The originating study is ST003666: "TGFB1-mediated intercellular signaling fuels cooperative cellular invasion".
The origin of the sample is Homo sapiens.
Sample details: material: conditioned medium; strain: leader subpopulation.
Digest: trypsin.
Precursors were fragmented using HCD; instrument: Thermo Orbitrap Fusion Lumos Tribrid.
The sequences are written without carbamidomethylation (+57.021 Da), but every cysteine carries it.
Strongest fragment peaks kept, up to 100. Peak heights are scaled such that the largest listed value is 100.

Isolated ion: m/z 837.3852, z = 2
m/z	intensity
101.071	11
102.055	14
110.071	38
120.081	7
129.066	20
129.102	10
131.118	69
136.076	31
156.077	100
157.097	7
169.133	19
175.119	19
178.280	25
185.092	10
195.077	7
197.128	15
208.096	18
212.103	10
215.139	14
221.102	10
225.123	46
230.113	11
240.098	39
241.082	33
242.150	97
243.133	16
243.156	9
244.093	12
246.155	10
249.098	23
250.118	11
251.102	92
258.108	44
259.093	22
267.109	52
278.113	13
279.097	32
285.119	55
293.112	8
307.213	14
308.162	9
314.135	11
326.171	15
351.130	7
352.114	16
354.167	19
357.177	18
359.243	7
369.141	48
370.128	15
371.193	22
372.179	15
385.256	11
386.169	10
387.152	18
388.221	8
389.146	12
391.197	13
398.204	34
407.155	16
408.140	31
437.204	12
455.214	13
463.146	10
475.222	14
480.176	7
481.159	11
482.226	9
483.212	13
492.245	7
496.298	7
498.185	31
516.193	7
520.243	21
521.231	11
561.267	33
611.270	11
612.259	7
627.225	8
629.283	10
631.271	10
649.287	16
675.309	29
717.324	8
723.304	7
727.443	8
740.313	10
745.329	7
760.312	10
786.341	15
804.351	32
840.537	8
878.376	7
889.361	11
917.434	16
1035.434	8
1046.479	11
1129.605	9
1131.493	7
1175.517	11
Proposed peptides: {"LQEQEELENYIEH": "99%"}
PTMs: none | Chemical formula: C72H108N18O28 | Theoretical neutral mass: 1672.7580 Da | Matched intensity: 46% | Backbone bonds with an ion: 11 of 12 | Neutral mass: 1672.756 Da | Peptide ends: one end was not made by the enzyme
Ion assignments:
101.071: imm(Q)
102.055: imm(E)
110.071: imm(H)
136.076: imm(Y)
156.077: y1
225.123: b2-NH3
242.150: b2
243.156: b2 iso1
267.109: y2-H2O
285.119: y2
354.167: b3-NH3
357.177: internal LEN
369.141: internal EQE-H2O
371.193: b3
372.179: internal EEL
386.169: internal QEQ
387.152: internal EQE
389.146: internal ENY-H2O
391.197: internal NYI
398.204: y3
407.155: internal ENY
482.226: b4-NH3
516.193: internal EQEE
520.243: internal LENY
561.267: y4
611.270: b5-NH3
675.309: y5
740.313: b6-NH3
786.341: y6-H2O
804.351: y6
917.434: y7
1046.479: y8
1175.517: y9